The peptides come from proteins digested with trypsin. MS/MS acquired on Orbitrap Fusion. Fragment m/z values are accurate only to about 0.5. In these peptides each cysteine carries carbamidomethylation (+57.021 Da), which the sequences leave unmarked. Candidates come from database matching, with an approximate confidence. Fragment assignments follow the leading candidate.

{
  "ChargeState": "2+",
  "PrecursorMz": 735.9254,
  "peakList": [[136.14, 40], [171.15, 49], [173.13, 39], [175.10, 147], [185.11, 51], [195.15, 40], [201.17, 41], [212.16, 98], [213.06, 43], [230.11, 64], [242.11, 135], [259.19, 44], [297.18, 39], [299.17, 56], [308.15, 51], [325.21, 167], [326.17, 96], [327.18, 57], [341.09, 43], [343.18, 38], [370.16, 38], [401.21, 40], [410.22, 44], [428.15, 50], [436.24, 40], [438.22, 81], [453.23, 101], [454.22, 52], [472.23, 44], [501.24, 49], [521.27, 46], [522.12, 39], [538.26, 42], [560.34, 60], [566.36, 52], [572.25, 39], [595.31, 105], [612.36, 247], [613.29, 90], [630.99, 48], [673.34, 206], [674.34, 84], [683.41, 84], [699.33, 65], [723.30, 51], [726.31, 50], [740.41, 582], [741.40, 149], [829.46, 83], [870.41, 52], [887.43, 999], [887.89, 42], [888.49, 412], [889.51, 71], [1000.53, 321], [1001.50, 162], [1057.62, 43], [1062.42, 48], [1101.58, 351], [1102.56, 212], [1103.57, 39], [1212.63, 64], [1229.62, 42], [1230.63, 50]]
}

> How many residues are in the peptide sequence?
Residue count: 14.

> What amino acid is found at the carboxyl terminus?
Arginine, R.

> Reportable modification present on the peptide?
None.

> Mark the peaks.
- y1, 175.10
- y3, 401.21
- y5, 612.36
- y6, 683.41
- y7, 740.41
- y8, 887.43
- y9, 1000.53
- y10, 1101.58
- y11, 1229.62
- b3, 242.11
- b4, 370.16
- y5-NH3, 595.31
- y7-NH3, 723.30
- y8-NH3, 870.41
- y11-NH3, 1212.63
- b5-H2O, 453.23
- b6-H2O, 566.36
- y5 13C, 613.29
- y7 13C, 741.40
- y9 13C, 1001.50
- y10 13C, 1102.56

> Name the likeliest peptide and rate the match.
1. AGLQTIFGAPNLLR | 99%

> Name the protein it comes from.
Phosphonate metabolism protein PhnM (Tery_5003, Q10V07), residues 263 to 276.